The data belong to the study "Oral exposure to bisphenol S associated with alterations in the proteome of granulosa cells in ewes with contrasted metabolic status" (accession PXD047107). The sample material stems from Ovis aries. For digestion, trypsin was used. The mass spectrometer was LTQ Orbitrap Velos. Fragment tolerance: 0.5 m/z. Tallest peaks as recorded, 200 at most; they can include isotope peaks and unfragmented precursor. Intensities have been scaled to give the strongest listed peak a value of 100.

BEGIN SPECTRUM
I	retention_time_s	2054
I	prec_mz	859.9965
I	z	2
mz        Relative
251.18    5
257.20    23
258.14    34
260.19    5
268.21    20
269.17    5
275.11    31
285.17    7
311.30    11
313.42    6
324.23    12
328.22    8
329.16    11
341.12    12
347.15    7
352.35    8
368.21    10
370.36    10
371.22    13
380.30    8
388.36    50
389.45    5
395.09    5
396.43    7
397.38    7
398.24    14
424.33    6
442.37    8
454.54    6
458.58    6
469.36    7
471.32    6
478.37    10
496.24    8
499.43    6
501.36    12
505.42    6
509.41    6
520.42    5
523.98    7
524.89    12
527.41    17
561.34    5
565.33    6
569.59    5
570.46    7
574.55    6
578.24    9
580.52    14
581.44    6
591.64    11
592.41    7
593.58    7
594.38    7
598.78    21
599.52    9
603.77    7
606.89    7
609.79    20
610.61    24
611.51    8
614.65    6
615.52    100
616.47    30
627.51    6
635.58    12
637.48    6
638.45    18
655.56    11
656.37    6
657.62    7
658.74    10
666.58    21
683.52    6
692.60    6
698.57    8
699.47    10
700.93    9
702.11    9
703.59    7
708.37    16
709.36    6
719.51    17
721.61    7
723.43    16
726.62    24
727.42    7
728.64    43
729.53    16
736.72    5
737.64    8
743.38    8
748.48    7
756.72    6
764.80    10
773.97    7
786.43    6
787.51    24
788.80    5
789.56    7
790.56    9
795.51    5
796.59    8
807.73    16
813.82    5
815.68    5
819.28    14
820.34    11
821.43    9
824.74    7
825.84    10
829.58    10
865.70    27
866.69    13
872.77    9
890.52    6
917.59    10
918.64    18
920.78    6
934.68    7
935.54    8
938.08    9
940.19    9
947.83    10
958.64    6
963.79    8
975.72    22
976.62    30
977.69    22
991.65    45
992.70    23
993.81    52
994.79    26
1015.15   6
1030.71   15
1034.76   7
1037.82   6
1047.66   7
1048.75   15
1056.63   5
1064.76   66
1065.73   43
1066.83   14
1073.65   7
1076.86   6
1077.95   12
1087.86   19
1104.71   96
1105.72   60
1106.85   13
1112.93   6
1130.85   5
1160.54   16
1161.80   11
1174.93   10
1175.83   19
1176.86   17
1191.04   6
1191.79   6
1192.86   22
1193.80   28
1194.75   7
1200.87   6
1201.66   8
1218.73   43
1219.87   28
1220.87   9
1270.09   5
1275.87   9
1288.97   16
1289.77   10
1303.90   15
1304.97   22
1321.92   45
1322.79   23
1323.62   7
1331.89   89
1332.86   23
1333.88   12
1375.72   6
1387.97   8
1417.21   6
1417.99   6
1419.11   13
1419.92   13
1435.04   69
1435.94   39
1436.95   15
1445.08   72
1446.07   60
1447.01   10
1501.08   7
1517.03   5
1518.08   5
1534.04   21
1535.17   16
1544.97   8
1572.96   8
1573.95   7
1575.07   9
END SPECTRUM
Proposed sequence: (+57.02)-KVIEQAQHINLLQK (prob. 80%); K(+57.02)VIEQAQHINLLQK (prob. 10%)
Too few site-determining ions to place the modification firmly.
Ion assignments, taking the likeliest candidate:
- y5, 615.52
- b9, 1104.71
- b11, 1331.89
- b12, 1445.08
- y12, 1435.04
- y9, 1064.76
- b9 isotope, 1105.72
- b12 isotope, 1446.07
- y8, 993.81
- y3, 388.36
- y11, 1321.92
- b8, 991.65
- b10, 1218.73
- y9 isotope, 1065.73
- y6, 728.64
- y12 isotope, 1435.94
- y2, 275.11
- y5 isotope, 616.47
- b10 isotope, 1219.87
- y7, 865.70
- y8 isotope, 994.79
- b6, 726.62
- y11 isotope, 1322.79
- b11 isotope, 1332.86
- b8 isotope, 992.70
- y10, 1192.86
- y13, 1534.04
- b2-NH3, 268.21
- y10-NH3, 1175.83
- b5-NH3, 638.45
- b4, 527.41
- y10-NH3 isotope, 1176.86
- y6 isotope, 729.53
- y13 isotope, 1535.17
- a11 or y11-H2O, 1303.90
- y7 isotope, 866.69
- y4, 501.36
- b5, 655.56
- y3-H2O or a3, 370.36
- b3-H2O, 380.30
- b13, 1572.96
- a6, 698.57
- b13 isotope, 1573.95
- b5-H2O, 637.48
- y12-NH3, 1417.99
- b4-H2O, 509.41
- b5 isotope, 656.37
- a5, 627.51
- b10-H2O, 1200.87
- a4, 499.43
- y13-NH3, 1517.03
- y3 isotope, 389.45
- y13-NH3 isotope, 1518.08